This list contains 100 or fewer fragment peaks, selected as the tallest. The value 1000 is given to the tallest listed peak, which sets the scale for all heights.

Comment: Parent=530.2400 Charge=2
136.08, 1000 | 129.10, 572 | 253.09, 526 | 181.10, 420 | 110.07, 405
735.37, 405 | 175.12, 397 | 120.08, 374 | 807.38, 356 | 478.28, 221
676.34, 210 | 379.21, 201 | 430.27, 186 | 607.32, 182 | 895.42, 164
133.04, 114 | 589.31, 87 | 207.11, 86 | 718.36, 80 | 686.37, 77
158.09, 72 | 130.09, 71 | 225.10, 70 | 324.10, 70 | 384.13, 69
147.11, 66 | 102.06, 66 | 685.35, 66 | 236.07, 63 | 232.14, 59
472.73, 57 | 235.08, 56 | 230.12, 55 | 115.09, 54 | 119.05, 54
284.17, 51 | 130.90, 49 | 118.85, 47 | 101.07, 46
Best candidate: DHMMDAIAR [almost certain]
Molecular formula: C42H70N14O14S2 | Theoretical neutral mass: 1058.4637 Da | Mass error: +1.6 ppm | Bond coverage: 5 of 8 | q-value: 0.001 | From protein: Unconventional myosin-VIIb (MYO7B, Q6PIF6) | Residues: 1256-1264 | Residues whose order the peaks leave open: M4-D5, A6-A8
Ions assigned: 110.07: Imm-H; 158.09: y1-NH3; 175.12: y1; 225.10: a2; 235.08: b2-H2O; 253.09: b2; 384.13: b3; 430.27: y4; 472.73: y8++; 676.34: y6; 807.38: y7

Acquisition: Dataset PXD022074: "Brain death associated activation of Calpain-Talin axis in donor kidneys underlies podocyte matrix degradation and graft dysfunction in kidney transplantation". Source species: Homo sapiens. Proteins were subjected to digestion with trypsin. Spectra were acquired on Q Exactive HF.